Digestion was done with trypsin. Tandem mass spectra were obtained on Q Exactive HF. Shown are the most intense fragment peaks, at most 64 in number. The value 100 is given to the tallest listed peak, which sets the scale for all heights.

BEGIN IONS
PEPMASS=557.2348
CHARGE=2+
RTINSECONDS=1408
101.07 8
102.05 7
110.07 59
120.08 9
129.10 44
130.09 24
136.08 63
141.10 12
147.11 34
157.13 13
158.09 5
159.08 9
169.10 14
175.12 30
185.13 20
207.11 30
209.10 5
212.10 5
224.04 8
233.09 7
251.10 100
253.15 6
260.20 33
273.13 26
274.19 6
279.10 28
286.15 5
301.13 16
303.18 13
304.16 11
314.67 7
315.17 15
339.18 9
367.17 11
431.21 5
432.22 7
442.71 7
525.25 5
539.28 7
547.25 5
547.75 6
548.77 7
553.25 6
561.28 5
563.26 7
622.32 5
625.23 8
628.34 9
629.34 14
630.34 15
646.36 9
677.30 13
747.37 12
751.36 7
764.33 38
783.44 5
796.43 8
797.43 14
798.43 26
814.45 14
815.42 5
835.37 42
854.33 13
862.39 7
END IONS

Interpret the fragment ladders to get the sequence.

For the precursor at m/z 557.2348 in charge state 2+, the neutral mass is 1112.455 Da.

Reading from the C-terminal end, the y series starts at water plus a proton (19.018):
y1 175.12: +156.10 = R
y2 303.18: +128.06 = Q
y3 432.22: +129.04 = E
y4 563.26: +131.04 = M
y5 677.30: +114.04 = N
y6 764.33: +87.03 = S
y7 835.37: +71.04 = A
Last y -> MH+ (whole peptide): 278.09 = a gap consistent with D + Y, or F + M, or M + M(+15.99)

What the steps support is [278.09 Da]ASNMEQR; they leave the rest open.

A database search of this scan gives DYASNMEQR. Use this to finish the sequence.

278.09 Da is DY, whose residues add up to 278.090.
The whole peptide comes to 1112.456 Da, against 1112.455 measured.

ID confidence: confident, 99%
Marked peaks:
251.10	a2
136.08	imm(Y)
835.37	y7
764.33	y6
175.12	y1
279.10	b2
303.18	y2
677.30	y5
101.07	imm(Q)
563.26	y4
102.05	imm(E)
432.22	y3
158.09	y1-NH3
286.15	y2-NH3
Looks chimeric with: ASAHWEGDLK (2+), giving y1 147.11, b2 159.08, y2 260.20, b4 367.17, b5 553.25, y5 561.28, y6 747.37